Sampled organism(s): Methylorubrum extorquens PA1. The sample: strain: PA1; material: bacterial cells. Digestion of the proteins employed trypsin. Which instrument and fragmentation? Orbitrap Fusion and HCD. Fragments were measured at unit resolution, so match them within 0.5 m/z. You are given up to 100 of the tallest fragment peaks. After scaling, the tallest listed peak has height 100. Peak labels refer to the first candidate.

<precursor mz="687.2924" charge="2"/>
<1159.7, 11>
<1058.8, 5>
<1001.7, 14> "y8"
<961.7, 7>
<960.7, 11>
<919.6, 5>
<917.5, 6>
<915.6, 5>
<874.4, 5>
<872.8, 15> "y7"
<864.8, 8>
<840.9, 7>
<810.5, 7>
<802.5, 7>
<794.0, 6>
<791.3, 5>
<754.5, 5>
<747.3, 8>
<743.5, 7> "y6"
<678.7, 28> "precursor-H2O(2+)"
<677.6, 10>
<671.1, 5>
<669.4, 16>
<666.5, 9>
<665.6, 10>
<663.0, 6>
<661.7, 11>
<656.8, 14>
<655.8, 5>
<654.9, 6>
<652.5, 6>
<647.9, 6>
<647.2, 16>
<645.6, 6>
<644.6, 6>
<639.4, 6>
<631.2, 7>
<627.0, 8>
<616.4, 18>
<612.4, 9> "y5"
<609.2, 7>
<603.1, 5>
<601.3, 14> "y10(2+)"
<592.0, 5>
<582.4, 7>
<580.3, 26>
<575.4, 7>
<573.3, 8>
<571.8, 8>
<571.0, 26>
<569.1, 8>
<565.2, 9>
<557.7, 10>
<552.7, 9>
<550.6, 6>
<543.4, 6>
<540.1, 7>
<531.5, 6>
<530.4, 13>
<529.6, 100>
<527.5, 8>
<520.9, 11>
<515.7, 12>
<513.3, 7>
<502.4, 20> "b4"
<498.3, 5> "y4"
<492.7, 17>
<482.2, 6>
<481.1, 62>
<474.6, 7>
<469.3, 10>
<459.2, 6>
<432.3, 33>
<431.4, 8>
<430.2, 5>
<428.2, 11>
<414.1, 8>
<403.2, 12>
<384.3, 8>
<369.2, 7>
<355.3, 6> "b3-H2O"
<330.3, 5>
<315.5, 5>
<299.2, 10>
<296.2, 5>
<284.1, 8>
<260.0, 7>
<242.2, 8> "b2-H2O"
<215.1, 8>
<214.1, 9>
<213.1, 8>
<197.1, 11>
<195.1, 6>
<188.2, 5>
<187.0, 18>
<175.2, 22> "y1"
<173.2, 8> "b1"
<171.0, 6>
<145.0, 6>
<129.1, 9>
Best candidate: (+43.01)-ESIEEMNHADR 0.85
Mods: carbamylation on the N-terminus
Theoretical neutral mass: 1372.5677 Da
Mass error: +1.8 ppm
Matched intensity: 15%
Bond coverage: 7 of 10
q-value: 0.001
From protein: Bacterioferritin (bfr, A0A1S1P7U4)
Species: Methylorubrum extorquens
Observed mass: 1372.570 Da